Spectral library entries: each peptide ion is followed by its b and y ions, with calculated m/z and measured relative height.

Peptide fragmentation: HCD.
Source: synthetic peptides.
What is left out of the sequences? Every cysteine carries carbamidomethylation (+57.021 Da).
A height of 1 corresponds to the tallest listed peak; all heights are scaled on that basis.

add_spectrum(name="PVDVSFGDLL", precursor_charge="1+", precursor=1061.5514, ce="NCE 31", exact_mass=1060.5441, ions=[
    (197.13, 0.15, "b2"),
    (245.19, 0.02, "y2"),
    (312.16, 1.00, "b3"),
    (411.22, 0.34, "b4"),
    (417.23, 0.01, "y4"),
    (498.26, 0.23, "b5"),
    (564.30, 0.04, "y5"),
    (645.32, 0.06, "b6"),
    (651.33, 0.06, "y6"),
    (702.35, 0.03, "b7"),
    (750.40, 0.01, "y7"),
    (817.37, 0.32, "b8"),
    (930.46, 0.07, "b9")
])

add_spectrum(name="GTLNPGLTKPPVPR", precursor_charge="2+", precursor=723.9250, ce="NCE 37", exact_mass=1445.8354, ions=[
    (159.08, 0.07, "b2"),
    (175.12, 0.05, "y1"),
    (272.17, 0.14, "y2"),
    (386.20, 0.02, "b4"),
    (468.29, 0.07, "y4"),
    (482.80, 0.04, "y9^2"),
    (531.33, 0.30, "y10^2"),
    (565.35, 1.00, "y5"),
    (588.35, 0.02, "y11^2"),
    (653.36, 0.02, "b7"),
    (693.44, 0.17, "y6"),
    (754.41, 0.02, "b8"),
    (794.49, 0.31, "y7"),
    (907.57, 0.10, "y8"),
    (964.59, 0.18, "y9"),
    (1061.65, 0.83, "y10"),
    (1175.69, 0.12, "y11")
])

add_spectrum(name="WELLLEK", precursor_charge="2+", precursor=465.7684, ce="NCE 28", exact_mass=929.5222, ions=[
    (147.11, 0.19, "y1"),
    (276.16, 0.20, "y2"),
    (316.13, 0.28, "b2"),
    (389.24, 0.23, "y3"),
    (429.21, 0.07, "b3"),
    (502.32, 0.27, "y4"),
    (542.30, 0.03, "b4"),
    (615.41, 0.91, "y5"),
    (655.38, 0.02, "b5"),
    (744.45, 1.00, "y6")
])

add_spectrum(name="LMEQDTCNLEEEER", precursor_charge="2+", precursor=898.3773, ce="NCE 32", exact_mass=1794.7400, ions=[
    (175.12, 0.24, "y1"),
    (245.13, 0.49, "b2"),
    (304.16, 0.34, "y2"),
    (374.17, 0.16, "b3"),
    (433.20, 0.28, "y3"),
    (502.23, 0.04, "b4"),
    (562.25, 0.50, "y4"),
    (590.25, 0.03, "y9^2"),
    (617.26, 0.04, "b5"),
    (691.29, 0.56, "y5"),
    (804.37, 0.39, "y6"),
    (918.42, 0.52, "y7"),
    (1078.45, 0.71, "y8"),
    (1179.49, 0.87, "y9"),
    (1294.52, 1.00, "y10"),
    (1422.58, 0.42, "y11"),
    (1551.62, 0.42, "y12"),
    (1682.66, 0.04, "y13")
])

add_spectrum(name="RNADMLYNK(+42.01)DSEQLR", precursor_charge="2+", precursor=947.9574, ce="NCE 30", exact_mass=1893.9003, ions=[
    (175.12, 0.28, "y1"),
    (342.19, 0.04, "b3"),
    (416.26, 0.16, "y3"),
    (457.22, 0.96, "b4"),
    (588.26, 0.05, "b5"),
    (632.34, 1.00, "y5"),
    (701.34, 0.12, "b6"),
    (747.36, 0.03, "y6"),
    (864.40, 0.09, "b7"),
    (917.47, 0.04, "y7"),
    (978.45, 0.10, "b8"),
    (1031.51, 0.05, "y8"),
    (1148.55, 0.05, "b9"),
    (1194.57, 0.04, "y9"),
    (1263.58, 0.57, "b10"),
    (1438.70, 0.52, "y11"),
    (1479.65, 0.13, "b12"),
    (1607.71, 0.03, "b13"),
    (1720.80, 0.03, "b14"),
    (1738.81, 0.10, "y14")
])

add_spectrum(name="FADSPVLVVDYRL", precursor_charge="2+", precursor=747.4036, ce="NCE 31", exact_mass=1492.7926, ions=[
    (219.11, 0.37, "b2"),
    (334.14, 0.27, "b3"),
    (421.17, 0.20, "b4"),
    (451.27, 0.68, "y3"),
    (518.22, 0.05, "b5"),
    (537.32, 0.12, "y9^2"),
    (566.29, 0.21, "y4"),
    (617.29, 0.06, "b6"),
    (665.36, 0.48, "y5"),
    (730.38, 0.05, "b7"),
    (764.43, 0.52, "y6"),
    (877.51, 0.56, "y7"),
    (976.58, 0.22, "y8"),
    (1073.64, 1.00, "y9"),
    (1160.67, 0.23, "y10"),
    (1275.69, 0.37, "y11"),
    (1346.73, 0.08, "y12")
])

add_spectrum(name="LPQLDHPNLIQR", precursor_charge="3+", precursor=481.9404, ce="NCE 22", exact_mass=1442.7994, ions=[
    (211.14, 0.12, "b2"),
    (370.72, 0.75, "y6^2"),
    (496.77, 0.06, "y8^2"),
    (553.31, 0.19, "y9^2"),
    (617.34, 0.69, "y10^2"),
    (665.86, 1.00, "y11^2"),
    (704.37, 0.25, "b6"),
    (740.44, 0.06, "y6")
])

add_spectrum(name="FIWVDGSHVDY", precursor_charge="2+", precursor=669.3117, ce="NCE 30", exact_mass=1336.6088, ions=[
    (182.08, 0.11, "y1"),
    (261.16, 0.65, "b2"),
    (297.11, 0.08, "y2"),
    (396.18, 0.02, "y3"),
    (447.24, 0.26, "b3"),
    (533.24, 0.22, "y4"),
    (539.24, 0.07, "y9^2"),
    (546.31, 0.04, "b4"),
    (620.27, 0.06, "y5"),
    (677.29, 0.29, "y6"),
    (792.32, 0.76, "y7"),
    (891.38, 0.60, "y8"),
    (1077.46, 1.00, "y9"),
    (1190.55, 0.05, "y10")
])

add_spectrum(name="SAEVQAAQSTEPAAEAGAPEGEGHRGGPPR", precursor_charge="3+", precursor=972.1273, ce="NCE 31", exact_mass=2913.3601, ions=[
    (159.08, 0.34, "b2"),
    (175.12, 0.03, "y1"),
    (288.12, 0.74, "b3"),
    (387.19, 0.19, "b4"),
    (417.23, 0.03, "y8^2"),
    (483.27, 0.04, "y5"),
    (510.26, 0.04, "y10^2"),
    (586.28, 0.14, "b6"),
    (623.31, 0.11, "y12^2"),
    (657.32, 0.04, "b7"),
    (687.34, 0.10, "y14^2"),
    (722.86, 0.34, "y15^2"),
    (787.38, 0.04, "y16^2"),
    (822.90, 0.14, "y17^2"),
    (833.45, 0.06, "y8"),
    (858.41, 0.04, "y18^2"),
    (906.94, 1.00, "y19^2"),
    (971.46, 0.26, "y20^2"),
    (1019.51, 0.13, "y10"),
    (1021.99, 0.36, "y21^2"),
    (1065.50, 0.80, "y22^2"),
    (1129.53, 0.54, "y23^2"),
    (1165.05, 0.80, "y24^2"),
    (1200.57, 0.90, "y25^2"),
    (1264.60, 0.43, "y26^2")
])

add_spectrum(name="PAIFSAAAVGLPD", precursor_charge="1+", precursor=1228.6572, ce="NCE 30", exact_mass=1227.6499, ions=[
    (169.10, 0.35, "b2"),
    (231.10, 0.17, "y2"),
    (282.18, 0.71, "b3"),
    (429.25, 0.46, "b4"),
    (516.28, 0.37, "b5"),
    (587.32, 0.43, "b6"),
    (658.36, 0.92, "b7"),
    (729.39, 1.00, "b8"),
    (828.46, 0.38, "b9"),
    (885.48, 0.59, "b10"),
    (998.57, 0.07, "b11")
])